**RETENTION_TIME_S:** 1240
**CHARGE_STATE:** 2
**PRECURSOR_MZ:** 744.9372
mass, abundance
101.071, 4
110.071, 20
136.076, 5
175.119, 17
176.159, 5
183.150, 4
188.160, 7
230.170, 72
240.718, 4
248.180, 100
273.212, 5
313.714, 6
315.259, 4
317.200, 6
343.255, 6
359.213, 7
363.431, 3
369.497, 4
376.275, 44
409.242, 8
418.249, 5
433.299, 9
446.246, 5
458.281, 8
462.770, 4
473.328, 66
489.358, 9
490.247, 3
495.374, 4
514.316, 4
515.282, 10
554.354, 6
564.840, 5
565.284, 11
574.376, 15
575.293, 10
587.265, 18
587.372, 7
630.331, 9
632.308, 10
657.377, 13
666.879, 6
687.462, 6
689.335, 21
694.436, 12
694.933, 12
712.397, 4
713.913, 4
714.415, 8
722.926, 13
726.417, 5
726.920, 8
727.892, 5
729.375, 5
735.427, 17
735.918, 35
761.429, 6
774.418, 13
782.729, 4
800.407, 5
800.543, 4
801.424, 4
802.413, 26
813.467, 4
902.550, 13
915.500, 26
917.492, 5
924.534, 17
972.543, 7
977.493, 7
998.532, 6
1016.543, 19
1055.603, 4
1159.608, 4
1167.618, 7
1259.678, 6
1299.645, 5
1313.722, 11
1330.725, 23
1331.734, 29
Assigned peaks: {"376.28": "y1 +K[TMT6plex]", "473.33": "y2 +P", "574.38": "y3 +T", "687.46": "y4 +L", "800.54": "y5 +L", "317.20": "b1 +[TMT6plex]-S", "446.25": "b2 +E", "575.29": "b3 +E", "689.34": "b4 +N", "802.41": "b5 +L", "915.50": "b6 +L", "1016.54": "b7 +T", "998.53": "b7-H2O", "418.25": "a2", "774.42": "a5", "230.17": "cleaved tag"}
Likeliest peptide: [TMT6plex]-SEENLLTPK[TMT6plex]
Match confidence: 0.99
Competing matches: none
Formula: C60[13C]8H115N13[15N]2O21; Intensity explained: 35%; Backbone bonds with an ion: 8 of 8; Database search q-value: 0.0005; Measured neutral mass: 1487.860 Da

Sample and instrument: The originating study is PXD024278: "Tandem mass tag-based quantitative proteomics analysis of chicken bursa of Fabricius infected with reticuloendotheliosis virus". The sample comes from Gallus gallus. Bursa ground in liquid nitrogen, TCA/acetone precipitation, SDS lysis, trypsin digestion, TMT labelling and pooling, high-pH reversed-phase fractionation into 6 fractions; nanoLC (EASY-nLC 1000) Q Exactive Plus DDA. Sample conditions: strain: specific-pathogen-free chicken; material: bursa of Fabricius; fraction: 8. Cleaved with trypsin. Instrument and fragmentation method: Q Exactive Plus, HCD.